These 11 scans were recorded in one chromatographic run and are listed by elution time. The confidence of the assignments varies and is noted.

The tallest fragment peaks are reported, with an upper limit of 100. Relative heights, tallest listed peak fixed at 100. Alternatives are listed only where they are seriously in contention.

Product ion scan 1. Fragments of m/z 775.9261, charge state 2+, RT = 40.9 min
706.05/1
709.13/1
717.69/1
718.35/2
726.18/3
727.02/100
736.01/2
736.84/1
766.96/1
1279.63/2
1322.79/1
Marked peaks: 726.18 [y4], 1279.63 [b8], 727.02 [precursor-H3PO4^2]
Interpretation: [TMT6plex]-NLGSGS[Phospho]PK[TMT6plex]PR - 45%; or [TMT6plex]-NLGS[Phospho]GSPK[TMT6plex]PR - 15%
The site of the modification is ambiguous.

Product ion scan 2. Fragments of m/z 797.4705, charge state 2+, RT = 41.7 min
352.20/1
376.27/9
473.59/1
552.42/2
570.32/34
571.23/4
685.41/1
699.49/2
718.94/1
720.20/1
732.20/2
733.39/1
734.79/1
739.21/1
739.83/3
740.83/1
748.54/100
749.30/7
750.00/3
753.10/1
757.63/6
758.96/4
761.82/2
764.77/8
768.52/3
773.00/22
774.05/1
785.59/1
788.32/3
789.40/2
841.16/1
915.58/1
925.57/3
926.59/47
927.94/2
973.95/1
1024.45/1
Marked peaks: 376.27 [y1 +K[TMT6plex]], 570.32 [y3 +PP], 926.59 [b5-H3PO4], 748.54 [precursor-H3PO4^2], 571.23 [y3 13C]
Interpretation: [TMT6plex]-AANK[TMT6plex]T[Phospho]PPK[TMT6plex] - 90%

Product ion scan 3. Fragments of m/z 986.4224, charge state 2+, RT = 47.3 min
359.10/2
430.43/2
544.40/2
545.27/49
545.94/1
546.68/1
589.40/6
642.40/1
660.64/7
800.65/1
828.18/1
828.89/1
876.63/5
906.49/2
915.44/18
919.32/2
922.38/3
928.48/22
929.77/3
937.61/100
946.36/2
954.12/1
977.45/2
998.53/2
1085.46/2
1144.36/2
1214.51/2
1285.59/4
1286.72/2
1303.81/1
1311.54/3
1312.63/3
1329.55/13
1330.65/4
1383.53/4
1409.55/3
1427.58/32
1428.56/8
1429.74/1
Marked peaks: 589.40 [y5], 660.64 [y6 +A], 876.63 [y8 +SE], 1427.58 [y13], 545.27 [b3 +[TMT6plex]-EAD], 929.77 [b7], 1383.53 [b11], 1329.55 [y13-H3PO4], 1409.55 [y13-H2O], 998.53 [b8-H3PO4], 1085.46 [b9-H3PO4], 1214.51 [b10-H3PO4], 1285.59 [b11-H3PO4], 937.61 [precursor-H3PO4^2], 977.45 [precursor-H2O^2], 1286.72 [b11-H3PO4 13C], 1428.56 [y13 13C]
Interpretation: [TMT6plex]-EADPGETS[Phospho]SEAPSETR - 70%; or [TMT6plex]-EADPGET[Phospho]SSEAPSETR - 20%; or [TMT6plex]-EADPGETSS[Phospho]EAPSETR - 10%
The site of the modification is ambiguous.

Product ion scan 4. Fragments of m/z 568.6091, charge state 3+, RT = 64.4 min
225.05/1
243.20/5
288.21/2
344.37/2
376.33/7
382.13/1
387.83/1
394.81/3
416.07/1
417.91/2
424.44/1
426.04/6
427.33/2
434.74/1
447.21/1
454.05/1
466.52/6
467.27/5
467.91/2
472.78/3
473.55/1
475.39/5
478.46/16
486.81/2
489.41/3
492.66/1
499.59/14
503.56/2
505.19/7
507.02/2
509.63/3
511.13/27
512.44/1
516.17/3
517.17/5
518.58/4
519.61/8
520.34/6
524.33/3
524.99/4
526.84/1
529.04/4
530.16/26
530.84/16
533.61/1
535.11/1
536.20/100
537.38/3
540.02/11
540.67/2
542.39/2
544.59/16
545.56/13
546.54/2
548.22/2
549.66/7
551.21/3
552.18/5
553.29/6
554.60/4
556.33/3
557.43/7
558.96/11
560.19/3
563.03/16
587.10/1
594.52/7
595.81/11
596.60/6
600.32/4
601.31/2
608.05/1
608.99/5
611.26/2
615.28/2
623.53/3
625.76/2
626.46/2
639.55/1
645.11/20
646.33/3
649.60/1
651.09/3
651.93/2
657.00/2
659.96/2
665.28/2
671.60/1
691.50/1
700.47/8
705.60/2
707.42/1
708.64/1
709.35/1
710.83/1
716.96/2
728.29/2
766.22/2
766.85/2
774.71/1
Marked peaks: 376.33 [y1 +K[TMT6plex]], 489.41 [y2 +I], 558.96 [y7^2], 645.11 [y9^2 +TA], 511.13 [y11^3 +NQ], 288.21 [b2 +[Acetyl]-MN], 517.17 [b4 +QT], 540.02 [b9^2], 595.81 [y9-H3PO4^2], 530.84 [b9-H2O^2], 536.20 [precursor-H3PO4^3], 563.03 [precursor-H2O^3]
Interpretation: [Acetyl]-MNQTAS[Phospho]VSHHIK[TMT6plex] - 85%; or [Acetyl]-MNQTASVS[Phospho]HHIK[TMT6plex] - 10%
The site of the modification is ambiguous.

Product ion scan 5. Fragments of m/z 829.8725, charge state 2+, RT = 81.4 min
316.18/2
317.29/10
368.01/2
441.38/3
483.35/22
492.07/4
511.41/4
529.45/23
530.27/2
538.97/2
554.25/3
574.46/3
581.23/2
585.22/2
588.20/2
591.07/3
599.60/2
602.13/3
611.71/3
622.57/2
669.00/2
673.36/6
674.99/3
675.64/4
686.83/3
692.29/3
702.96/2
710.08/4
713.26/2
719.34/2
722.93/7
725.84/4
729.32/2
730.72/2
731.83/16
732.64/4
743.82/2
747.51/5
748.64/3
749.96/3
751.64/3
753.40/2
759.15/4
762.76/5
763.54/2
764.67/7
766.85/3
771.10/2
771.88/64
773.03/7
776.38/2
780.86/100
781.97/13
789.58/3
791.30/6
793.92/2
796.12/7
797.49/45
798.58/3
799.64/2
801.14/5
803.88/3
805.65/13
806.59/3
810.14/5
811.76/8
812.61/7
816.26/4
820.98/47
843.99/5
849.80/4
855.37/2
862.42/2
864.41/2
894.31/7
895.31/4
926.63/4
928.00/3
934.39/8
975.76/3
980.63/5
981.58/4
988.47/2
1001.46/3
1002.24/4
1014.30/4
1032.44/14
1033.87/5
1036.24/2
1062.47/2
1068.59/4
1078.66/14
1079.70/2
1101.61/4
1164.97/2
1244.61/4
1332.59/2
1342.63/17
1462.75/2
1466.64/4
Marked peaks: 529.45 [y5], 797.49 [y7 +TS[Phospho]], 1078.66 [y10 +PSP], 1342.63 [y12 +PS[Phospho]], 317.29 [b1 +[TMT6plex]-S], 511.41 [y5-H2O], 980.63 [y10-H3PO4], 1244.61 [y12-H3PO4], 483.35 [b3-H3PO4], 747.51 [b5-H2O], 1032.44 [b8-H3PO4], 1466.64 [b12-H2O], 780.86 [precursor-H3PO4^2], 820.98 [precursor-H2O^2], 530.27 [y5 13C], 798.58 [y7 13C], 1079.70 [y10 13C]
Interpretation: [TMT6plex]-SPS[Phospho]PSPTS[Phospho]PGSLR - 90%; or [TMT6plex]-SPS[Phospho]PSPT[Phospho]SPGSLR - 5%
The site of the modification is ambiguous.

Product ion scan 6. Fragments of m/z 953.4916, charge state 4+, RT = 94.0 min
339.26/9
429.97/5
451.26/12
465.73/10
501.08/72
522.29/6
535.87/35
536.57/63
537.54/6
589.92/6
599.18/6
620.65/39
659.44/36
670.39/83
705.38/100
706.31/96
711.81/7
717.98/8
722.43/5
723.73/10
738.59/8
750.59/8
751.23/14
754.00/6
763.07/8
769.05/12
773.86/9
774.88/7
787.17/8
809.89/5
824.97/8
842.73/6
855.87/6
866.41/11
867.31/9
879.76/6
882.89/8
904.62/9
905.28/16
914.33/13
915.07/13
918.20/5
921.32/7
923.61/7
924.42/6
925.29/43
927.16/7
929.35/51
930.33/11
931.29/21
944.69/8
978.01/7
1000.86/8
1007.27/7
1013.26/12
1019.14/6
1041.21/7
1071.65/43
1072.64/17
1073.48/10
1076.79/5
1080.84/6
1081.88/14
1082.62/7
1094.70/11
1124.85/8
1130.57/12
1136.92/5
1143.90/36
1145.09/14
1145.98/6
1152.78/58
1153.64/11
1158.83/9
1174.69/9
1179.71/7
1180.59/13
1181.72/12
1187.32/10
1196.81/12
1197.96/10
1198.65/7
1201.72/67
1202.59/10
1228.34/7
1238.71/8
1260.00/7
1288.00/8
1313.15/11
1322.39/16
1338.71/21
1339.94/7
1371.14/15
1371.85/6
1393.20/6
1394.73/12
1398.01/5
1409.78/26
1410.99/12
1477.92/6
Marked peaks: 659.44 [y4], 1394.73 [y11], 1201.72 [y21^2], 1322.39 [y24^2 +AVA], 1371.14 [y25^2 +P], 914.33 [y25^3], 1071.65 [b7], 536.57 [b7^2], 620.65 [b9^2 +PA], 1338.71 [b10 +V], 670.39 [b10^2], 1409.78 [b11 +A], 705.38 [b11^2], 754.00 [b12^2 +P], 866.41 [b15^2 +GPA], 1313.15 [y24-H2O^2], 465.73 [y7-H3PO4^2 or b5^2], 501.08 [b6^2 or y8-H3PO4^2], 717.98 [b19^3 or y18^3], 769.05 [y20^3 or y21-H3PO4^3], 1152.78 [y20^2 or y21-H3PO4^2], 929.35 [precursor-H3PO4^4], 1072.64 [b7 13C]
Interpretation: [TMT6plex]-K[TMT6plex]AEAAAAPAVAPGPAQPGHVS[Phospho]PTPATTS[Phospho]PGEK[TMT6plex] - 65%; or [TMT6plex]-K[TMT6plex]AEAAAAPAVAPGPAQPGHVS[Phospho]PTPATT[Phospho]SPGEK[TMT6plex] - 15%; or [TMT6plex]-K[TMT6plex]AEAAAAPAVAPGPAQPGHVS[Phospho]PTPAT[Phospho]TSPGEK[TMT6plex] - 10%; or [TMT6plex]-K[TMT6plex]AEAAAAPAVAPGPAQPGHVSPT[Phospho]PATTS[Phospho]PGEK[TMT6plex] - 5%
The site of the modification is ambiguous.

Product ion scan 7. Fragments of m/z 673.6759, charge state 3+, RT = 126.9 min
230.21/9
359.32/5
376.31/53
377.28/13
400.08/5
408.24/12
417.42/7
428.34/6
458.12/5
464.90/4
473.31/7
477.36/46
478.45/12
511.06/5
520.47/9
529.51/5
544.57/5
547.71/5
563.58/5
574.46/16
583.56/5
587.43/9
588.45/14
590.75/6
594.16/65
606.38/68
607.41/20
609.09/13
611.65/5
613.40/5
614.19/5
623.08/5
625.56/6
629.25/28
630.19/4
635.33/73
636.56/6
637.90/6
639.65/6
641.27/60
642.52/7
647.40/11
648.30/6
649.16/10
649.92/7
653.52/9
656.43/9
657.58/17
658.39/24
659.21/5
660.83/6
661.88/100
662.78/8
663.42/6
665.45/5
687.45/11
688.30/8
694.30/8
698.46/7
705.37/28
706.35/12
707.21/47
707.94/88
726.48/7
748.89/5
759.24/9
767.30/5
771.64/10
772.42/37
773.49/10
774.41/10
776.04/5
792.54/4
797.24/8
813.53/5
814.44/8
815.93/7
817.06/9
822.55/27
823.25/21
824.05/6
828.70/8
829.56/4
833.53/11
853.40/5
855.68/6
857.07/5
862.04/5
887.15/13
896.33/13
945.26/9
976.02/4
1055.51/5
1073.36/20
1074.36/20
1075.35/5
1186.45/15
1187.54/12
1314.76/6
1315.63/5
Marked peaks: 376.31 [y1 +K[TMT6plex]], 477.36 [y2 +T], 606.38 [y3 +E], 705.37 [y4 +V], 833.53 [y5 +Q], 1073.36 [b7], 1186.45 [b8 +I], 594.16 [b8^2], 707.21 [b10^2 +QV], 822.55 [b12^2 +ET], 687.45 [y4-H2O], 759.24 [b5-H3PO4], 609.09 [b9-H3PO4^2], 641.27 [precursor-H3PO4^3], 377.28 [y1 13C], 478.45 [y2 13C], 607.41 [y3 13C], 706.35 [y4 13C], 1187.54 [b8 13C]
Interpretation: [TMT6plex]-METS[Phospho]VSEIQVETK[TMT6plex] - 60%; or [TMT6plex]-MET[Phospho]SVSEIQVETK[TMT6plex] - 25%; or [TMT6plex]-METSVS[Phospho]EIQVETK[TMT6plex] - 15%
The site of the modification is ambiguous.

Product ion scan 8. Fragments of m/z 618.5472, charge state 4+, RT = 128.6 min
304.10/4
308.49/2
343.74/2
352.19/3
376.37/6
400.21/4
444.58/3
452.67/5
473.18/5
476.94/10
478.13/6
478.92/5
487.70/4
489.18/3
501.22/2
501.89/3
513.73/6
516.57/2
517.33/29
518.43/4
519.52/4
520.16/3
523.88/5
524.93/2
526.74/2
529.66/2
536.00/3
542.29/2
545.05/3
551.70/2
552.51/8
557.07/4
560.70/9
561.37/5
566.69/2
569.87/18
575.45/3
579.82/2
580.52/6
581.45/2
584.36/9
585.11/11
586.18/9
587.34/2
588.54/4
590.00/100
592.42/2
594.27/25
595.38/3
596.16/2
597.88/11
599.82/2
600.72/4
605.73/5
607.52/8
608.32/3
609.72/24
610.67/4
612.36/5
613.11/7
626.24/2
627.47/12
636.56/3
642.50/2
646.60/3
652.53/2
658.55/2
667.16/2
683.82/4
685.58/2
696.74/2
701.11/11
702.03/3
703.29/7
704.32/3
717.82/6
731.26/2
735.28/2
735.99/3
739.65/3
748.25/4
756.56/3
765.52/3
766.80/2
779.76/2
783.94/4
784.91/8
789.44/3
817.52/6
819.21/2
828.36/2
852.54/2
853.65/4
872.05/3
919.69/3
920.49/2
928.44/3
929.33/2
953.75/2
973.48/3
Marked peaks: 304.10 [y2 +ER], 609.72 [y10^2], 552.51 [y14^3], 517.33 [b3 +[TMT6plex]-SSI], 817.52 [b6 +VSN], 569.87 [b9^2 +SSF], 627.47 [b10^2 +D], 594.27 [precursor-H3PO4^4], 518.43 [b3 13C]
Interpretation: [TMT6plex]-SSIVSNSSFDSVPVS[Phospho]LHDER - 35%; or [TMT6plex]-SSIVSNSS[Phospho]FDSVPVSLHDER - 30%; or [TMT6plex]-SSIVSNSSFDS[Phospho]VPVSLHDER - 25%; or [TMT6plex]-SSIVSNS[Phospho]SFDSVPVSLHDER - 5%
The site of the modification is ambiguous.

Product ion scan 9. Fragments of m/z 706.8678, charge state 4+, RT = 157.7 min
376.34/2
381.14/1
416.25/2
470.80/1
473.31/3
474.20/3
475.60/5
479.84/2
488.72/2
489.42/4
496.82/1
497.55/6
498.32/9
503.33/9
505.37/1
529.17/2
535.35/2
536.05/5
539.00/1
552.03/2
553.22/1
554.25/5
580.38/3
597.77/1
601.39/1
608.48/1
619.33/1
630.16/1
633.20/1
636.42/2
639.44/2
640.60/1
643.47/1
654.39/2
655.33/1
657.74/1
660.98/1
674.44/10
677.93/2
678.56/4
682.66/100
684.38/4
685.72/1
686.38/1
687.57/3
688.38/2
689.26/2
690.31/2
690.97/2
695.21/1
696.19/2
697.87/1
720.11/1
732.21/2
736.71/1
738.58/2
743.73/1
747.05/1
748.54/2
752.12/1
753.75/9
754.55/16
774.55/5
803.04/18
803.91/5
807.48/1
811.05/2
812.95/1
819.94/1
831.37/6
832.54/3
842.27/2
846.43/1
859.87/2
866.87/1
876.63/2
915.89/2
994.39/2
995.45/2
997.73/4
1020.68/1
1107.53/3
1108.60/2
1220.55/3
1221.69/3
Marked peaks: 803.04 [y12^2], 997.73 [y15^2 +YLI], 732.21 [b4], 831.37 [b5 +V], 994.39 [b6 +Y], 1107.53 [b7 +L], 1220.55 [b8 +I], 503.33 [y11^3 or y12-H3PO4^3], 754.55 [y11^2 or b11-H2O^2], 682.66 [precursor-H3PO4^4], 832.54 [b5 13C], 1108.60 [b7 13C]
Interpretation: [TMT6plex]-DC[Carbamidomethyl]NLVYLIPHAVGS[Phospho]SEDLK[TMT6plex]R - 50%; or [TMT6plex]-DC[Carbamidomethyl]NLVYLIPHAVGSS[Phospho]EDLK[TMT6plex]R - 50%
The site of the modification is ambiguous.

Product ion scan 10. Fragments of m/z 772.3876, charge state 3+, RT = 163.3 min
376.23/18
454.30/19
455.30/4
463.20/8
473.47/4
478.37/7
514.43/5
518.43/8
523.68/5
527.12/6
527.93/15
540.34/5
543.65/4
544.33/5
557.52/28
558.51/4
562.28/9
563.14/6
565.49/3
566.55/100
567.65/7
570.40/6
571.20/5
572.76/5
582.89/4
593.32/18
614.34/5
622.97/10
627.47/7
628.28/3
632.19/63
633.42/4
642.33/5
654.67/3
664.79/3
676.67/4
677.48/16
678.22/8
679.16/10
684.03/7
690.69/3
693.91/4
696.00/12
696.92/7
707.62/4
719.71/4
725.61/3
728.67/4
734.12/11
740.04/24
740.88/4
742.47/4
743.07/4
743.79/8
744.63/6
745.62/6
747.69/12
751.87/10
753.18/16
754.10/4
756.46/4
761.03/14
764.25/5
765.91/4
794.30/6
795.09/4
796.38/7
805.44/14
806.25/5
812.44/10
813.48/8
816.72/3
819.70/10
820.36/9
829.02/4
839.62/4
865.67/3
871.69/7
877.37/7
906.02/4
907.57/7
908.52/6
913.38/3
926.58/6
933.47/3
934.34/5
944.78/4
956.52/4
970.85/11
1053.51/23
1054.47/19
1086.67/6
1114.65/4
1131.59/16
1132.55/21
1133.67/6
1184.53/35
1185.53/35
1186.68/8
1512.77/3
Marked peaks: 376.23 [y1 +K[TMT6plex]], 562.28 [y2 +W], 677.48 [y3 +D], 805.44 [y4 +Q], 933.47 [y5 +Q], 1131.59 [y7 +PT], 566.55 [y7^2], 632.19 [y8^2 +M], 696.00 [y9^2 +Q], 812.44 [b5], 463.20 [b6^2 +L], 1053.51 [b7 +Q], 1184.53 [b8 +M], 819.70 [b12^2], 877.37 [b13^2 +D], 970.85 [b14^2 +W], 557.52 [y7-H2O^2], 622.97 [y8-H2O^2], 478.37 [b7-H3PO4^2], 1086.67 [b8-H3PO4], 740.04 [precursor-H3PO4^3], 806.25 [y4 13C], 1054.47 [b7 13C]
Interpretation: [TMT6plex]-SQS[Phospho]LSLQMPTQQDWK[TMT6plex] - 55%; or [TMT6plex]-S[Phospho]QSLSLQMPTQQDWK[TMT6plex] - 40%; or [TMT6plex]-SQSLS[Phospho]LQMPTQQDWK[TMT6plex] - 5%
The site of the modification is ambiguous.

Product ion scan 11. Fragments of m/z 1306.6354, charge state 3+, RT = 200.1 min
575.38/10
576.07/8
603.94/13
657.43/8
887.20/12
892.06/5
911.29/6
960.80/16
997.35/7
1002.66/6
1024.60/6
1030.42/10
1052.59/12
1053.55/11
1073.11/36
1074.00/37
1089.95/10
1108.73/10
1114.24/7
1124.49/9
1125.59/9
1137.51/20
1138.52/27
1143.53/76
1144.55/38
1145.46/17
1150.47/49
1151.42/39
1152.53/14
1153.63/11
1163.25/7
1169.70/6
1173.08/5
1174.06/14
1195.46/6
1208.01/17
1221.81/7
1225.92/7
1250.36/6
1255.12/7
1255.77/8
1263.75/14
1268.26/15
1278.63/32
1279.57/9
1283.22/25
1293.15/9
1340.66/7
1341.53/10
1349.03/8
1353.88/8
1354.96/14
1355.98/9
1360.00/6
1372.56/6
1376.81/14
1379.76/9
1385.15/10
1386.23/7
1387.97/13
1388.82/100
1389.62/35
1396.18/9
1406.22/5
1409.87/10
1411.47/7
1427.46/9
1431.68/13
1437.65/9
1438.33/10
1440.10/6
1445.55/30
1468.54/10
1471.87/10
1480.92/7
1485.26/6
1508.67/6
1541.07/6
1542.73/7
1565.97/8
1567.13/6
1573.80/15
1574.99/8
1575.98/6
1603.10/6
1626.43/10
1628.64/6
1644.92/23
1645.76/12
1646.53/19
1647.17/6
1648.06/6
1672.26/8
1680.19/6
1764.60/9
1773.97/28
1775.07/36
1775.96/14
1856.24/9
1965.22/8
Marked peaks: 575.38 [y5], 1150.47 [y10], 576.07 [y10^2], 1278.63 [y12 +GA], 1073.11 [y21^2], 1137.51 [y22^2 +E], 1173.08 [y23^2 +A], 1283.22 [y25^2 +GY], 1387.97 [y27^2 +PL], 1565.97 [y30^2 +ELL], 1030.42 [b8], 1143.53 [b9 +L], 1353.88 [b11 +PL], 1573.80 [b13 +GY], 1644.92 [b14 +A], 1773.97 [b15 +E], 1385.15 [b26^2], 1672.26 [b31^2], 1052.59 [y10-H3PO4], 1409.87 [y15-H3PO4], 1603.10 [y32-H3PO4^2], 1144.55 [b9 13C], 1151.42 [y10 13C], 1279.57 [y12 13C], 1574.99 [b13 13C], 1645.76 [b14 13C], 1775.07 [b15 13C]
Interpretation: [TMT6plex]-EGSLGDELLPLGYAEPEPQEGASAGAPS[Phospho]PTLELASR - 75%; or [TMT6plex]-EGSLGDELLPLGYAEPEPQEGASAGAPSPT[Phospho]LELASR - 10%
The site of the modification is ambiguous.

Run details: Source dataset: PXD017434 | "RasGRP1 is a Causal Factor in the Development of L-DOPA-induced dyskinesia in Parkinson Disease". Organism of origin: Mus musculus. Conditions of this sample: material: striatum; treatment: L-DOPA; extract: phosphopeptide enrichment (Fe-NTA). Proteins were digested with trypsin. Run on Orbitrap Fusion, fragmented with CID. Fragments were measured at unit resolution, so match them within 0.5 m/z.